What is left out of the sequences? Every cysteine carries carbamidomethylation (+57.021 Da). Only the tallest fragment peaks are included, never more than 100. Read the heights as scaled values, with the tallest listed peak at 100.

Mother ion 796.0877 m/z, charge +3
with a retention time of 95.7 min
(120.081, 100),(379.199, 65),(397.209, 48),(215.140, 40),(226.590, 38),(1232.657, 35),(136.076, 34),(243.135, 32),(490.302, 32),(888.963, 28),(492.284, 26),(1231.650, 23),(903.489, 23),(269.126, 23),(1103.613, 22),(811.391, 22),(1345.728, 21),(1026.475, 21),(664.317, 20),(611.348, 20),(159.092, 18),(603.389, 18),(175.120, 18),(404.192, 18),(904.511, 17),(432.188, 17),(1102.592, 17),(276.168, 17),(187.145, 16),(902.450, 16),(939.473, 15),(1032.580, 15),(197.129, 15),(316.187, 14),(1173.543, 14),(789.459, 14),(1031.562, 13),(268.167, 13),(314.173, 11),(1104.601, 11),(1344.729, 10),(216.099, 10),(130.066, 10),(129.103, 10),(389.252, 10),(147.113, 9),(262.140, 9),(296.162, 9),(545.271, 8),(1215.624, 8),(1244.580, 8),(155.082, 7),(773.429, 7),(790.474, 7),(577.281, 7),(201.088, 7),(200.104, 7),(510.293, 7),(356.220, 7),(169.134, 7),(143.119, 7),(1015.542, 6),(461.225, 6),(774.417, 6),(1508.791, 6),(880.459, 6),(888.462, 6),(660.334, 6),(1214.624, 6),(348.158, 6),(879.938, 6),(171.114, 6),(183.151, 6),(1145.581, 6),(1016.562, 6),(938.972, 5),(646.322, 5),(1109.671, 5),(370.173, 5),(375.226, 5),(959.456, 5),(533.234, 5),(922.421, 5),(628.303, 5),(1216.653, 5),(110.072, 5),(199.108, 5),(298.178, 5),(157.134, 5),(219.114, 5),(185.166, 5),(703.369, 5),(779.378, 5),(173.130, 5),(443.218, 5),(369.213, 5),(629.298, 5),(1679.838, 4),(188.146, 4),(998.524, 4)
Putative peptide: [Gln->pyro-Glu]-QAITLTPGNYIEAQNWLTITR
Confidence: confident
Elemental formula: C108H168N28O33; Calculated monoisotopic mass: 2385.2329 Da; Bonds covered: 14 of 20; Observed mass: 2385.241 Da; Order not shown by the fragments: Q1-I3, P7-Y10, Q14-N15
Peak identities: 136.076 -> immonium Y; 155.082 -> a2; 159.092 -> immonium W; 175.120 -> y1; 268.167 -> a3; 269.126 -> internal PGN; 276.168 -> y2; 296.162 -> b3; 298.178 -> internal TLT-18; 314.173 -> internal IEA; 316.187 -> internal TLT; 369.213 -> a4; 370.173 -> internal TPGN; 379.199 -> b4-18; 389.252 -> y3; 397.209 -> b4; 432.188 -> internal PGNY; 490.302 -> y4; 492.284 -> b5-18; 510.293 -> b5; 545.271 -> internal PGNYI; 603.389 -> y5; 611.348 -> b6; 789.459 -> y6; 879.938 -> y15-17^2+; 888.462 -> y15^2+; 938.972 -> y16^2+; 1031.562 -> y8; 1102.592 -> y9; 1214.624 -> y10-17; 1231.650 -> y10; 1232.657 -> y10 M+1; 1344.729 -> y11
Likely also present: LELAQFAELEAFSQFSSDLDK (3+), giving 147.113 -> y1; 243.135 -> b2; 262.140 -> y2; 356.220 -> b3; 375.226 -> y3; 577.281 -> y5; 664.317 -> y6; 811.391 -> y7; 1026.475 -> y9; 1173.543 -> y10; 1215.624 -> b11; 1244.580 -> y11

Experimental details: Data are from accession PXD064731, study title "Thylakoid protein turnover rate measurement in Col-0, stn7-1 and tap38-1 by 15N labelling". The sample was sourced from Arabidopsis thaliana. Conditions of this sample: strain: Col-0; genotype: wild type; treatment: 15N metabolic labelling. Digested with trypsin. MS instrument: Orbitrap Exploris 240 | fragmentation: HCD.